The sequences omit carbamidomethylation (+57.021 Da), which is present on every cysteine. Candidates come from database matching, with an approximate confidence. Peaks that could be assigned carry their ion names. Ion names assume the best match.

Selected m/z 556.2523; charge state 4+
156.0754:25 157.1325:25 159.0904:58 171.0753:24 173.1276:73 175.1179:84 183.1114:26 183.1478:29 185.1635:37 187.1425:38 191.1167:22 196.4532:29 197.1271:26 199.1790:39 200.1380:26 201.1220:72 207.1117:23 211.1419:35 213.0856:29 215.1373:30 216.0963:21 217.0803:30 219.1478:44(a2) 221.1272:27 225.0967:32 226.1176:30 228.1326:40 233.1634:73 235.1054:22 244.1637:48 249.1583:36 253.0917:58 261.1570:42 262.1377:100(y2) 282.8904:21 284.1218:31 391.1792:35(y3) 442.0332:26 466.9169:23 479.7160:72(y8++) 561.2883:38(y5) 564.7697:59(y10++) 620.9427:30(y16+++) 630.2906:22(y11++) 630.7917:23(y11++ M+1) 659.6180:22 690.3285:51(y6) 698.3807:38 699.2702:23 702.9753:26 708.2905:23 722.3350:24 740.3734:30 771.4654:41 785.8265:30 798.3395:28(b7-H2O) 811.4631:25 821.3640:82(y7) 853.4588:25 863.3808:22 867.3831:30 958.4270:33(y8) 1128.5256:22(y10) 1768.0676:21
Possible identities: {"VFDHSETFMGLHMEAVEDK": "very high, 99%"}
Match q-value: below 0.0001; Protein: Vitellogenin domain-containing protein (apobb.1, A0A671W5I3); Taxon: Sparus aurata; Order not shown by the fragments: V1-D3, H4-F8, G10-L11, A15-V16, D18-K19

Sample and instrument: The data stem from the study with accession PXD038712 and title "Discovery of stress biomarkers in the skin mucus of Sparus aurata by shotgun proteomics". Sample origin: Sparus aurata. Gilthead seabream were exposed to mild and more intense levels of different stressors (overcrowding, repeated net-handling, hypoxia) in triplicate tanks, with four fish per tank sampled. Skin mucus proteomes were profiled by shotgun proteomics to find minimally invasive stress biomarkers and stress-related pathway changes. The sample: material: skin mucus; treatment: hypoxia. The protein sample was treated with trypsin for digestion. Measured on Q Exactive.